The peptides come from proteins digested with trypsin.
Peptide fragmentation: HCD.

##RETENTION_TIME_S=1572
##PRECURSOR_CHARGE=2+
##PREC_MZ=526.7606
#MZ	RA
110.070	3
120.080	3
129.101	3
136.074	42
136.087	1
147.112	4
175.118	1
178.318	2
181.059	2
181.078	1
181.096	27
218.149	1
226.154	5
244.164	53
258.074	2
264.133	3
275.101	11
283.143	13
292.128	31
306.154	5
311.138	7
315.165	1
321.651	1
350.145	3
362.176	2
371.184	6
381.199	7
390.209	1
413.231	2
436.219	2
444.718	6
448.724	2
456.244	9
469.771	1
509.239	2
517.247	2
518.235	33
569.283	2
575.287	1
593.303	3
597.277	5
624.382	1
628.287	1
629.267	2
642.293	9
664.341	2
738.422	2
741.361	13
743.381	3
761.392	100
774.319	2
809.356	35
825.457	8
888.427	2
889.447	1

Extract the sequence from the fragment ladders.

The precursor appears at m/z 526.7606 with charge 2+; its neutral mass is 1051.507 Da.

Stepping through the y ions from the C-terminus, beginning from water plus a proton (19.018):
y1 147.112: +128.094 = K
y2 244.164: +97.052 = P
y4 456.244: +212.080 = a gap that fits D + P (order open)
y5 593.303: +137.059 = H
y6 664.341: +71.038 = A
y7 761.392: +97.051 = P
y8 889.447: +128.055 = Q
MH+ minus the last y ion: 163.07 = Y

b-ion ladder, read starting at the N-terminus, from a single proton (1.007):
b2 292.128: +291.121 = a gap that fits Q + Y (order open)
b 597.277: +305.149 = unidentified residues
b 809.356: +212.079 = a gap that fits D + P (order open)
Difference between MH+ less water and the last b ion: 225.15 = a gap that fits K + P (order open)

These singly charged ions give only part of the sequence: YQPAH[gap 212.079]PK.

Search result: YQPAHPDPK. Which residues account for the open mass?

Gap 212.079 -> PD (212.080)
The whole peptide comes to 1051.509 Da, against 1051.507 measured.

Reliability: confident
Marked peaks: 761.39 = y7+; 244.16 = y2+; 136.07 = imm Y; 809.36 = b7+; 518.24 = int(PAHPD); 292.13 = b2+; 275.10 = b2-NH3+; 456.24 = y4+; 381.20 = y7++; 226.15 = y2-H2O+; 597.28 = b5+; 306.15 = int(PAH); 147.11 = y1+; 264.13 = a2+; 129.10 = y1-H2O+; 350.15 = int(HPD); 110.07 = imm H; 743.38 = y7-H2O+; 593.30 = y5+; 436.22 = y8-H2O++; 569.28 = a5+; 664.34 = y6+; 575.29 = y5-H2O+; 889.45 = y8+